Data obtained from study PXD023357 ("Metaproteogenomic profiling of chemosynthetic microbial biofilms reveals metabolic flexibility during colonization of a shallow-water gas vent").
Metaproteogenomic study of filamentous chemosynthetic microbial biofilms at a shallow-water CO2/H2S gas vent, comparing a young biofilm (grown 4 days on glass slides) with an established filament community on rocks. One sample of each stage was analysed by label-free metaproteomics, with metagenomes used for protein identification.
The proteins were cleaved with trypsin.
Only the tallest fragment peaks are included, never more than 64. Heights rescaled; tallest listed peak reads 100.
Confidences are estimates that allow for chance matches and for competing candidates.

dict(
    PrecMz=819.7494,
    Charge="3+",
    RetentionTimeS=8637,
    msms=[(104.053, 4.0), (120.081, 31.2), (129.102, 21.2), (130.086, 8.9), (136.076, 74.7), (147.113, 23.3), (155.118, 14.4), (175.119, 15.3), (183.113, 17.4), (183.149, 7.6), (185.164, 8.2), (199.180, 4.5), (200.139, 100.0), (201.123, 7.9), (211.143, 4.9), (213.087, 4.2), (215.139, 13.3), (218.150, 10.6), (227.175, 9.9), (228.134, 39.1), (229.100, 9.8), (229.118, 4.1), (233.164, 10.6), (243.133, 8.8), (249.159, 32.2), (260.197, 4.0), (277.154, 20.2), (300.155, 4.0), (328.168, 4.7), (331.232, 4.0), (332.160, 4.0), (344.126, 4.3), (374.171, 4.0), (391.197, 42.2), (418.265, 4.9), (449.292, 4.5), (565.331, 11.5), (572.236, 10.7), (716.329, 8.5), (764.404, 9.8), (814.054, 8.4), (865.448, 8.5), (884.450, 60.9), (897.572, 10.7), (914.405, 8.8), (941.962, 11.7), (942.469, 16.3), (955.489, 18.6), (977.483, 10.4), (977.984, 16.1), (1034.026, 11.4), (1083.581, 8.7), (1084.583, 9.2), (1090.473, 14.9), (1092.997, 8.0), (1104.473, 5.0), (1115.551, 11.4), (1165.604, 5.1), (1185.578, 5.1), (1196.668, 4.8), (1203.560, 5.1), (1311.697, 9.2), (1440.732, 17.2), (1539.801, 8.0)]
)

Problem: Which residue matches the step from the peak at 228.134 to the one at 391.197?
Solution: The two peaks differ by 163.063; this matches tyrosine (Y), residue mass 163.063.

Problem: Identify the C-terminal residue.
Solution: Lysine (K)

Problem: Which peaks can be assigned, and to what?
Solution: y1 +K at 147.11, y2 +A at 218.15, y3 +L at 331.23, y4 +S at 418.27, y5 +F at 565.33, y8 +FQD at 955.49, y9 +K at 1083.58, y10 +L at 1196.67, y11 +D at 1311.70, y12 +E at 1440.73, y13 +V at 1539.80, y15++ +PM at 884.45, y16++ +N(+0.98) at 941.96, y17++ +A at 977.48, y18++ +L at 1034.03, y19++ +Y at 1115.55, b2 +NL at 228.13, b3 +Y at 391.20, y1-H2O at 129.10, y1-NH3 at 130.09, y2-NH3 at 201.12, b3-NH3 at 374.17, a2 at 200.14, internal N(+0.98)P at 213.09, internal PM at 229.10, internal VE at 229.12, internal LY-CO at 249.16, internal LY at 277.15, internal LAN(+0.98) at 300.16, internal PMV at 328.17, internal N(+0.98)PM at 344.13, internal PMVED at 572.24, Imm-M at 104.05, Imm-F at 120.08, Imm-Y at 136.08, y16++ M+1 at 942.47, y17++ M+1 at 977.98, y9 M+1 at 1084.58

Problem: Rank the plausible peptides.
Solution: NLYLAN(+0.98)PMVEDLKFQDFSLAK
Reliability: very strong, 99%